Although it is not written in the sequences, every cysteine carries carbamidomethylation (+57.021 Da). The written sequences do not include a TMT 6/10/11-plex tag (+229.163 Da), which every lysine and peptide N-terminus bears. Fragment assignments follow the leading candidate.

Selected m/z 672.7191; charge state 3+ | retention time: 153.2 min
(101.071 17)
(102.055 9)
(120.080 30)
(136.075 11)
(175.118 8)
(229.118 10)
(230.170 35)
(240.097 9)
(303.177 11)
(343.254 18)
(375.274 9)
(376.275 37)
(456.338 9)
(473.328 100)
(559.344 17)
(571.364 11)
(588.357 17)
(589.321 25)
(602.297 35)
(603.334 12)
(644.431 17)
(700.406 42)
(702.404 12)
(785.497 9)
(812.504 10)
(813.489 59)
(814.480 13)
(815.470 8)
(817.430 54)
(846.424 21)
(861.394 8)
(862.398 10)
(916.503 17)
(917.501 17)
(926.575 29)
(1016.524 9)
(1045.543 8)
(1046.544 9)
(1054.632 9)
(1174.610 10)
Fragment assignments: 376.275 is y(1), 473.328 is y(2), 588.357 is y(3), 343.254 is b(1), 456.338 is b(2), 571.364 is b(3), 700.406 is b(4), 813.489 is b(5), 926.575 is b(6), 1054.632 is b(7), 785.497 is a(5), 229.118 is int. LD, 101.071 is Q immonium, 102.055 is E immonium, 230.170 is whole tag
Best hit: ILDELLQTCIDPK 0.99
Formula: C84[13C]8H156N18[15N]2O27S
Cleavages seen: 10 of 12
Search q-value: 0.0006
From protein: von Willebrand factor (VWF, A0ABI7ZWC1)
Species: Felis catus
Precursor neutral mass: 2015.135 Da

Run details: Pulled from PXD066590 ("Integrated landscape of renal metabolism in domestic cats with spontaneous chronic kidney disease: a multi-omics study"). Species: Felis catus. Conditions of this sample: material: kidney cortex. Proteolysis: trypsin. Source instrument: Orbitrap Fusion Lumos.